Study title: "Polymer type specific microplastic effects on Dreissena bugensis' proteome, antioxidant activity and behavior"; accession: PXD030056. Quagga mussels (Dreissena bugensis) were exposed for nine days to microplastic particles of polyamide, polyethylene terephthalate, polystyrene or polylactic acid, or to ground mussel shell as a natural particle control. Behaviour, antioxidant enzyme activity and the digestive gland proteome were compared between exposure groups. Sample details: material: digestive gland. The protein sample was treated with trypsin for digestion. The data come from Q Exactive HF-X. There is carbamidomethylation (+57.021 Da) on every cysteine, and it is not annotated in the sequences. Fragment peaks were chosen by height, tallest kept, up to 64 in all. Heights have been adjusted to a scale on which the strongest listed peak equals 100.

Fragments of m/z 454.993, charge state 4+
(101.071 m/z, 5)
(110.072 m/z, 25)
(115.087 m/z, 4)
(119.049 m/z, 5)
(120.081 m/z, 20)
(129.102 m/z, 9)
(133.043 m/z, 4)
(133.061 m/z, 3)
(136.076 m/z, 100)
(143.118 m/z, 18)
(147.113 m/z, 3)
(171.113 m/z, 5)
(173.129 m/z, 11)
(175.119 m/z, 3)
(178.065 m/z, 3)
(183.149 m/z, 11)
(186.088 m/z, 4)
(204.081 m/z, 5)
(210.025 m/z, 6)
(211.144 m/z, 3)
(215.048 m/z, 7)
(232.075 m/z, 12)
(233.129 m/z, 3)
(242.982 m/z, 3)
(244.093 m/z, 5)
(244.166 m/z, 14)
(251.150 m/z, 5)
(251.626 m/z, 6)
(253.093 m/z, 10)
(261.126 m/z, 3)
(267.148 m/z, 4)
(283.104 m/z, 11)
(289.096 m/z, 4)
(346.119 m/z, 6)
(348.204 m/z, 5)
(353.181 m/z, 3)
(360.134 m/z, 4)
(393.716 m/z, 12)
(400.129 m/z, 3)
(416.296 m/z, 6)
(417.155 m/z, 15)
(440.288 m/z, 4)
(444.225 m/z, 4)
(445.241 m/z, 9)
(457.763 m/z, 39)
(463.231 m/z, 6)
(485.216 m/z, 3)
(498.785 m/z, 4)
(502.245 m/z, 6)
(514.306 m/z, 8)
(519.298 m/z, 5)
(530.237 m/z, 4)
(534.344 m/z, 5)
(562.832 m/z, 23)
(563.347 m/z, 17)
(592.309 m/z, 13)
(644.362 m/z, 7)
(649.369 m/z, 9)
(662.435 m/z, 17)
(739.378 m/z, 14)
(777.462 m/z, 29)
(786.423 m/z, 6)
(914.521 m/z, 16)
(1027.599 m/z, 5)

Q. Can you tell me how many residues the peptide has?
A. A total of 15 residues.

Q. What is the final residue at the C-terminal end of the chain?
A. Lysine (K)

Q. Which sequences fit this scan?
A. ACQGIYPLHDVFIRK
Probability: 0.99

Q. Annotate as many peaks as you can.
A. immonium Q 101.071, immonium H 110.072, immonium F 120.081, y1-H2O 129.102, immonium C(cam) 133.043, immonium Y 136.076, int(GI-CO) 143.118, y1 147.113, int(GI) 171.113, int(PL-CO) 183.149, int(QG) 186.088, a2 204.081, int(PL) 211.144, b2 232.075, int(YP-CO) 233.129, int(LH) 251.150, int(HD) 253.093, int(YP) 261.126, int(CQ) 289.096, int(CQG) 346.119, int(PLH) 348.204, b3 360.134, b4-NH3 400.129, y3 416.296, b4 417.155, y7++ 457.763, int(PLHD) 463.231, a5 502.245, y8++ 514.306, b5 530.237, y9++ 562.832, y10++ 644.362, y5 662.435, y6 777.462, y7 914.521, y8 1027.599

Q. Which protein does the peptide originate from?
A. Small ribosomal subunit protein eS1 (DPMN_115966, A0A9D4KNV9, Dreissena polymorpha), residues 200 to 214.

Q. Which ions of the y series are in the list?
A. y1, y3, y5, y6, y7, y8, y9 and y10.

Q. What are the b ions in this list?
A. b2, b3, b4 and b5.

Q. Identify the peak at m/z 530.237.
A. m/z 530.237: b5, the first 5 residues (ACQGI), charge 1+.